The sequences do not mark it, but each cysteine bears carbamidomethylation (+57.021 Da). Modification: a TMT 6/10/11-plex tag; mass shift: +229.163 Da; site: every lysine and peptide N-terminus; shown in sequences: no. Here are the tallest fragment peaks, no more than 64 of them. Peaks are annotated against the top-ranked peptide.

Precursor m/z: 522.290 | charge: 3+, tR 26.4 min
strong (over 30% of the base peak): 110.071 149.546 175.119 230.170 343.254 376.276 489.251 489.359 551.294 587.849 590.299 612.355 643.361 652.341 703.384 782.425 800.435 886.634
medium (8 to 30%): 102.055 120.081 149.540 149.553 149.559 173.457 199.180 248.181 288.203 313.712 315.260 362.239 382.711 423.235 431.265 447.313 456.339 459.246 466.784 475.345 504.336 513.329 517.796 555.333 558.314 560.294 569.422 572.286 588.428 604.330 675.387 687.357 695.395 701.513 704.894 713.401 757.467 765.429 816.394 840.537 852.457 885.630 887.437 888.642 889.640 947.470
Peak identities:
y1 175.119
y3 423.235
y4 551.294
y5 652.341
y6 765.429
y7 852.457
b1 343.254
b3 555.333
b4 612.355
b5 713.401
b6 800.435
b5-H2O 695.395
b6-H2O 782.425
a1 315.260
imm F 120.081
cleaved tag 230.170
Candidate peptides:
#1 LPDGTSLTQTFR (confidence 99%)
Calculated monoisotopic mass: 1563.8460 Da
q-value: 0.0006
Protein match: UBX domain-containing protein 1 (UBXN1, Q04323)
Observed mass: 1563.848 Da
Residues the ladder does not order: P2-D3, T10-F11

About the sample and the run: In terms of species, the sample is from Homo sapiens. Conditions of this sample: material: sperm from semen; clinical group: normal. The digest was prepared with trypsin. Mass spectrometer Orbitrap Fusion, fragmentation HCD.